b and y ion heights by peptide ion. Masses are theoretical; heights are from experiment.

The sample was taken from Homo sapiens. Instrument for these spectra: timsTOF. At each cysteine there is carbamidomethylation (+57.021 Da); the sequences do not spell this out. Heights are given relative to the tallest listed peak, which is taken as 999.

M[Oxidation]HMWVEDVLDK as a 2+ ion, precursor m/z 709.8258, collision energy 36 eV
416.1421 (999) [b3+]
474.2922 (436) [y4+]
589.3192 (401) [y5+]
602.2214 (570) [b4+]
701.2898 (394) [b5+]
718.3618 (338) [y6+]
817.4302 (408) [y7+]
945.3593 (352) [b7+]
1003.5095 (394) [y8+]
1044.4277 (204) [b8+]
1134.5499 (373) [y9+]
1272.5388 (295) [b10+]

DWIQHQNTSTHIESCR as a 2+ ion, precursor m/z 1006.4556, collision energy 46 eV
422.1816 (576) [y3+]
543.2562 (717) [b4+]
551.2242 (999) [y4+]
664.3083 (348) [y5+]
801.3672 (521) [y6+]
808.3737 (966) [b6+]
1204.5375 (195) [y10+]

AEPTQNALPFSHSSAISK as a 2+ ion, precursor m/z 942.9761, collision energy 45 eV
399.1874 (609) [b4+]
712.3260 (999) [b7+]
816.4210 (658) [y8+]
825.4101 (495) [b8+]
963.4894 (179) [y9+]
1060.5422 (406) [y10+]

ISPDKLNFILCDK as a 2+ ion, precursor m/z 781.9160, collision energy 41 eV
422.1704 (530) [y3+]
535.2545 (284) [y4+]
768.4250 (826) [b7+]
795.4069 (617) [y6+]
909.4499 (542) [y7+]
915.4935 (518) [b8+]
1022.5339 (999) [y8+]
1265.6559 (111) [y10+]
1362.7086 (234) [y11+]

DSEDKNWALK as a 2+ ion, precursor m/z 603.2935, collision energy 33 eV
203.0663 (999) [b2+]
331.2340 (783) [y3+]
575.2308 (795) [b5+]
631.3562 (295) [y5+]
689.2737 (295) [b6+]
759.4512 (704) [y6+]
874.4781 (545) [y7+]
875.3530 (454) [b7+]
946.3901 (624) [b8+]
1003.5207 (681) [y8+]
1059.4741 (624) [b9+]